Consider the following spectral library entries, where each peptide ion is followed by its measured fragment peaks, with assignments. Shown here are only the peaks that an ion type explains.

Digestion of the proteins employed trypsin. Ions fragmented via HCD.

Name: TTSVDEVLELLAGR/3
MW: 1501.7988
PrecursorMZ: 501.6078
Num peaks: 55
101.071 3 int(AG-CO)
102.055 42 imm. E
112.087 5 imm. R-NH3
129.066 6 int(AG)
157.134 8 int(LA-CO)
158.093 16 y(1)-NH3
159.113 17 int(SV-CO)
169.097 7 int(SV-H2O)
175.108 18 a(2)
175.119 31 y(1)
185.092 5 b(2)-H2O
185.129 8 int(LA)
185.165 6 int(VL-CO)
187.108 10 int(SV)
199.181 12 int(LL-CO)
201.123 4 int(EV-CO)
203.103 18 b(2)
208.635 5 y(4)^2
213.160 4 int(VL)
215.114 13 y(2)-NH3
215.139 23 int(LE-CO)
225.123 3 int(LE-H2O)
227.176 9 int(LL)
229.119 4 int(EV)
232.141 28 y(2)
242.150 4 int(LAG)
243.134 29 int(LE)
245.077 18 int(DE)
272.124 14 b(3)-H2O
286.151 14 y(3)-NH3
302.134 10 int(SVD)
303.178 85 y(3)
338.210 4 int(LEL-H2O)
344.145 16 int(VDE)
356.220 7 int(LEL)
371.194 6 b(4)-H2O
399.235 6 y(4)-NH3
403.184 7 int(TSVD)
416.262 99 y(4)
431.179 10 int(SVDE)
486.220 4 b(5)-H2O
504.232 8 b(5)
529.346 87 y(5)
615.262 17 b(6)-H2O
633.275 8 b(6)
640.379 14 y(6)-H2O
658.388 100 y(6)
704.350 5 a(7)
714.334 11 b(7)-H2O
732.338 10 b(7)
771.473 45 y(7)
845.428 4 b(8)
870.544 6 y(8)
999.586 5 y(9)
1114.612 8 y(10)
Probability: 0.99